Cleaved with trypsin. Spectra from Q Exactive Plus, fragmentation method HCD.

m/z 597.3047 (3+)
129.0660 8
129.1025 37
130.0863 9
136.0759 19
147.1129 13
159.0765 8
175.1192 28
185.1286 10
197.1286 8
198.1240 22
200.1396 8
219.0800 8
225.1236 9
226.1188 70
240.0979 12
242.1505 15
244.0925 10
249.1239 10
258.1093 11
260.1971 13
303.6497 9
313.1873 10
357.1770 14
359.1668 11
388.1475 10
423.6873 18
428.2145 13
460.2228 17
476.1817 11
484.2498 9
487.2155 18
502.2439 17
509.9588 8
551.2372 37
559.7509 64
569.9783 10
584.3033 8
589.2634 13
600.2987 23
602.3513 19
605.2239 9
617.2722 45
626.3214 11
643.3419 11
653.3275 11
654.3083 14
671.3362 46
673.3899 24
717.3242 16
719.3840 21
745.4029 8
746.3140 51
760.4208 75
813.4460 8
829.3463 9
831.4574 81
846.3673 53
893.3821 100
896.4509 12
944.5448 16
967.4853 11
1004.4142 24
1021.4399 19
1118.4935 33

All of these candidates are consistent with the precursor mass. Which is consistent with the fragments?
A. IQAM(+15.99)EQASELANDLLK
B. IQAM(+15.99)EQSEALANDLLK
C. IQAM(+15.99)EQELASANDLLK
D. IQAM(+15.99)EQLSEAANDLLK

Option C: IQAM(+15.99)EQELASANDLLK. Series b and y, matched ions: 9 for A, 9 for B, 13 for C and 9 for D.

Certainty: firm, 99%
Matched peaks: 831.46 y8 | 760.42 y7 | 846.37 b7 | 129.10 y1-H2O | 673.39 y6 | 602.35 y5 | 460.22 b4 | 944.54 y9 | 717.32 b6 | 242.15 b2 | 589.26 b5 | 147.11 y1 | 260.20 y2 | 476.18 int QAM(+15.99)E | 653.33 b6-CH4SO | 388.15 int SAND | 313.19 b3 | 130.09 y1-NH3 | 225.12 b2-NH3 | 829.35 b7-NH3 | 813.45 y8-H2O
Probably mixed in: DKDQLAPQFEDC(+125.05)VR, 3+, precursor 596.95. Ions: 175.12 y1 | 487.22 b4 | 502.24 y3 | 600.30 b5 | 617.27 y4 | 671.34 b6 | 746.31 y5 | 893.38 y6 | 896.45 b8 | 1021.44 y7 | 1118.49 y8